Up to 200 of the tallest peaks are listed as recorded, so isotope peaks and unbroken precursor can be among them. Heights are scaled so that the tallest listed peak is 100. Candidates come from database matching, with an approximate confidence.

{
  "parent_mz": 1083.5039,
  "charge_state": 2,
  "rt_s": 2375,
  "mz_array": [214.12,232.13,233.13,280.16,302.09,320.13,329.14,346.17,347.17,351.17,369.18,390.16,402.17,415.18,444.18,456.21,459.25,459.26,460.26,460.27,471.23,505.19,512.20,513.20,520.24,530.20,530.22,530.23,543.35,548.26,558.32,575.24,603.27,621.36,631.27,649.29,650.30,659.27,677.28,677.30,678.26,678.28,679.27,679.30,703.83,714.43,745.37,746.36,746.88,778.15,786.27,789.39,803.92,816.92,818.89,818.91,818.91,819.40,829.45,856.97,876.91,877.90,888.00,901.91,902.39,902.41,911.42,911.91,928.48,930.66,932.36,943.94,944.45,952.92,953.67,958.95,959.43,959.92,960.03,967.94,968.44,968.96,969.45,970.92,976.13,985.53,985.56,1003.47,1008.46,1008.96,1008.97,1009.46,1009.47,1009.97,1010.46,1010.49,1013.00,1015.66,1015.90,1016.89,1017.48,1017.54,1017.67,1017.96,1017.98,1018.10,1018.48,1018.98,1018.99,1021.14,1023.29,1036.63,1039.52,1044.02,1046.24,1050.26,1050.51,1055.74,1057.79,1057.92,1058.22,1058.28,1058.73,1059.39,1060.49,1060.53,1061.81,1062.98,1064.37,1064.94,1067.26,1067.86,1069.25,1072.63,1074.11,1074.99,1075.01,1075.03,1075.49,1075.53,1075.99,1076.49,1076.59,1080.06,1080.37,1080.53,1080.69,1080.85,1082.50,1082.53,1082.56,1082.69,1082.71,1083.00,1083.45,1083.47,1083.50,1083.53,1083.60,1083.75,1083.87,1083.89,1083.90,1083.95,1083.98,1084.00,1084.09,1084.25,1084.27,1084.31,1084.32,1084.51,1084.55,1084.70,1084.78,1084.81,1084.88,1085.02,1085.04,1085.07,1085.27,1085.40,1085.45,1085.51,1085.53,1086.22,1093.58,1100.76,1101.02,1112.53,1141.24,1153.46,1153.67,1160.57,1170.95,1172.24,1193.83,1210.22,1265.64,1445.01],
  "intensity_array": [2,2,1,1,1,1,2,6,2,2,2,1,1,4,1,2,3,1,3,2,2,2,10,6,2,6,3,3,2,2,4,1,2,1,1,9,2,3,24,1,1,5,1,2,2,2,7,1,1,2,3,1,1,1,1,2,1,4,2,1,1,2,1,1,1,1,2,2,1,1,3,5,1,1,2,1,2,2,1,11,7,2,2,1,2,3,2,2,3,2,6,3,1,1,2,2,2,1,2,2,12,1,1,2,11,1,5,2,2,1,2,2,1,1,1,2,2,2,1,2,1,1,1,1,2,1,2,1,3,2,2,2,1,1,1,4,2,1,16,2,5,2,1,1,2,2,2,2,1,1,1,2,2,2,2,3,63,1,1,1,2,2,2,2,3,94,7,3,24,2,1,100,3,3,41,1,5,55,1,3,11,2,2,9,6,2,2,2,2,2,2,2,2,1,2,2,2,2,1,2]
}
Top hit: EDGLDFPEYDGVDRVINVN
Est. probability: 99%
Molecular formula: C94H140N24O35
Theoretical neutral mass: 2164.9913 Da
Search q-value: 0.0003
From protein: Calsequestrin-1 (Casq1, O09165)
Position in protein: 35-53
Protein's organism: Mus musculus
Measured neutral mass: 2164.993 Da
Order taken from the database: E1-G3, P7-D10, G11-V12
Matched peaks: 214.12 y2-18, 232.13 y2, 302.09 b3, 329.14 y3-17, 346.17 y3, 347.17 y3 isotope, 415.18 b4, 459.25 y4, 512.20 b5-18, 513.20 b5-18 isotope, 530.20 b5, 558.32 y5, 649.29 a6, 650.30 a6 isotope, 659.27 b6-18, 677.28 b6, 678.28 b6 isotope, 714.43 y6, 745.37 y13^2+, 818.91 y14^2+, 829.45 y7, 901.91 b16-18^2+, 902.41 b16-18^2+ isotope, 959.43 b17-17^2+, 967.94 b17^2+, 968.44 b17^2+ isotope, 985.53 y9, 1008.46 b18-18^2+, 1008.96 b18-18^2+ isotope, 1008.97 b18-17^2+, 1009.46 b18-18^2+ 2nd isotope, 1009.47 b18-17^2+ isotope, 1009.97 b18-17^2+ 2nd isotope, 1017.48 b18^2+, 1074.99 parent-17^2+, 1083.50 parent^2+

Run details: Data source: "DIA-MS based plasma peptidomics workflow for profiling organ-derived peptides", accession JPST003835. The sample comes from Mus musculus. Experimental condition: material: muscle; extract: endogenous peptide extract. Which protease was used? None; the peptides were measured undigested. The instrument was timsTOF HT.